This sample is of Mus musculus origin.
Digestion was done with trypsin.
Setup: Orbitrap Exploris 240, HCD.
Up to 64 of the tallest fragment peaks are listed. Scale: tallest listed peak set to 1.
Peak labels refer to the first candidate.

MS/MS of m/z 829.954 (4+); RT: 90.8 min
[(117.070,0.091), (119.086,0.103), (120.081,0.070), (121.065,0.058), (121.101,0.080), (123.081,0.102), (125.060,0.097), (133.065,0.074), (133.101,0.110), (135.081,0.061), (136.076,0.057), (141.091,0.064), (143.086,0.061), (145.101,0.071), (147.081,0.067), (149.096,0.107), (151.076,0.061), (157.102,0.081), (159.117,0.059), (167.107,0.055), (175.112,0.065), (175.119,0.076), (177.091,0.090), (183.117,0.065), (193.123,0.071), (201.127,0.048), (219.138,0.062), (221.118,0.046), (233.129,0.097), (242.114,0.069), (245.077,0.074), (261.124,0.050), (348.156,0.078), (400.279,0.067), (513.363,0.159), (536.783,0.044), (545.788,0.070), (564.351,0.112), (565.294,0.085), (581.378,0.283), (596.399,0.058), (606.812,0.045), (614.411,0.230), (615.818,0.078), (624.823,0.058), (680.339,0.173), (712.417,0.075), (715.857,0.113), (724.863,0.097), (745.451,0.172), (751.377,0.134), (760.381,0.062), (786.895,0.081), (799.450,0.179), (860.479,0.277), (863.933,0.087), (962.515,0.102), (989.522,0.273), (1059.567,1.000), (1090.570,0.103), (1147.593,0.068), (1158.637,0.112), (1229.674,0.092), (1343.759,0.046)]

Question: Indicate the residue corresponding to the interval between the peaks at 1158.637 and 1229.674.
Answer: Gap of 71.037 observed, consistent with residue mass 71.037 for alanine (A).

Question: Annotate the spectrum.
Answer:
y1: 175.12
y5: 581.38
y6: 712.42
y7: 799.45
y8: 962.52
y9: 1059.57
y10: 1158.64
y11: 1229.67
b2: 400.28
b3: 513.36
b4: 614.41
b5: 745.45
b6: 860.48
b7: 989.52
b8: 1090.57
b9: 1147.59
y5-NH3: 564.35
b4-H2O: 596.40
internal-PY-CO: 233.13
internal-DE: 245.08
internal-PY: 261.12
internal-PYS: 348.16
immonium Y: 136.08

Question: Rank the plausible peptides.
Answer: (tmt)-AVLTMDETGTEAAAATVLLAVPYSMPPIVR, 0.99

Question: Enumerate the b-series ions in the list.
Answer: b2, b3, b4, b5, b6, b7, b8 and b9.

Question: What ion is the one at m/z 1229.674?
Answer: The signal at m/z 1229.674 is annotated y11: the last 11 residues (AVPYSMPPIVR), charge 1+.

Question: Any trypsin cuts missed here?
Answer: None present.

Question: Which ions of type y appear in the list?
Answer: y1, y5, y6, y7, y8, y9, y10 and y11.